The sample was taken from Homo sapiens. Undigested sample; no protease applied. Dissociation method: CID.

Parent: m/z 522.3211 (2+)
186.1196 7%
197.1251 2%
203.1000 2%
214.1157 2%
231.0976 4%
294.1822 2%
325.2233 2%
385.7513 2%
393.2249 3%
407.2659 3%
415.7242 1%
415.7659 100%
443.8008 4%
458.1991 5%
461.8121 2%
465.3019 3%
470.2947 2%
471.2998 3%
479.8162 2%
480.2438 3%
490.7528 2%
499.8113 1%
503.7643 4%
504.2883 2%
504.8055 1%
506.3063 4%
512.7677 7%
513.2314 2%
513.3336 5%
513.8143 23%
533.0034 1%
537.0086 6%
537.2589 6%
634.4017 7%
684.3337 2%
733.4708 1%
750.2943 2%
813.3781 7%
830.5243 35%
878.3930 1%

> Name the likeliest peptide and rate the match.
#1 NVPVKLFAR (0.99)

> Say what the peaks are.
b2+ (214.1157); PVK internal (325.2233); y3+ (393.2249); y7++ (415.7659); y8++ (465.3019); y4+ (506.3063); precursor-NH3++ (513.8143); y5+ (634.4017); y6+ (733.4708); y7+ (830.5243)

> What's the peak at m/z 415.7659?
The ion at m/z 415.7659 is y7++, corresponding to the last 7 residues (PVKLFAR), charge 2+.